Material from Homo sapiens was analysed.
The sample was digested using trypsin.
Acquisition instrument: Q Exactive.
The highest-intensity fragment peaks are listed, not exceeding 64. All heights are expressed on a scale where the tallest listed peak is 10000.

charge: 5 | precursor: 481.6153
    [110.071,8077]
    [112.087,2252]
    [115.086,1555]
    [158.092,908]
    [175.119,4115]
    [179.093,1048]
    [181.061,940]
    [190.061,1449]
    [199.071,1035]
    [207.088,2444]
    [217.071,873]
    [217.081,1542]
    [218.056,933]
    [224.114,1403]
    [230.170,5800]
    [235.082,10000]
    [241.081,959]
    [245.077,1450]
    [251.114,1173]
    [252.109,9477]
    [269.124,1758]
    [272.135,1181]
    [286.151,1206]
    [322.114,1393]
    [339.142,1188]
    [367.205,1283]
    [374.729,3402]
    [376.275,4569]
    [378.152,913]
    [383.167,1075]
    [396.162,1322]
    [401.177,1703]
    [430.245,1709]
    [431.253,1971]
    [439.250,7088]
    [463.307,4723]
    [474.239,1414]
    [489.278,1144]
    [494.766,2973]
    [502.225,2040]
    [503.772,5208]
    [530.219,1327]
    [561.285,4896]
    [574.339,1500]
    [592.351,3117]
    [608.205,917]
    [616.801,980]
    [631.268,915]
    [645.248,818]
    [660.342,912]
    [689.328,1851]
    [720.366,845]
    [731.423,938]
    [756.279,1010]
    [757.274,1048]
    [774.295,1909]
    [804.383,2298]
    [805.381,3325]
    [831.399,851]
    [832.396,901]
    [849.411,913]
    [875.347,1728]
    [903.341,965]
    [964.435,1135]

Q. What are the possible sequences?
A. NHSGNDERDEEDEERESK[TMT6plex] (confidence 0.99)

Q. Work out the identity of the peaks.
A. imm(H) (110.071) | imm(R-NH3) (112.087) | int. ES-H2O (199.071) | int. ES (217.081) | a2 (224.114) | tag ion (230.170) | b2-NH3 (235.082) | int. DE (245.077) | b2 (252.109) | int. RD (272.135) | int. ER (286.151) | b3-NH3 (322.114) | b3 (339.142) | y4²⁺ (374.729) | y1 (376.275) | b4-H2O (378.152) | int. DER-H2O (383.167) | b4 (396.162) | int. DER (401.177) | y5-H2O²⁺ (430.245) | y5²⁺ (439.250) | y2 (463.307) | y6-H2O²⁺ (494.766) | int. ERES (502.225) | y6²⁺ (503.772) | int. ERDE (530.219) | y7²⁺ (561.285) | y3-H2O (574.339) | y3 (592.351) | b6-NH3 (608.205) | y8-H2O²⁺ (616.801) | y4-NH3 (731.423)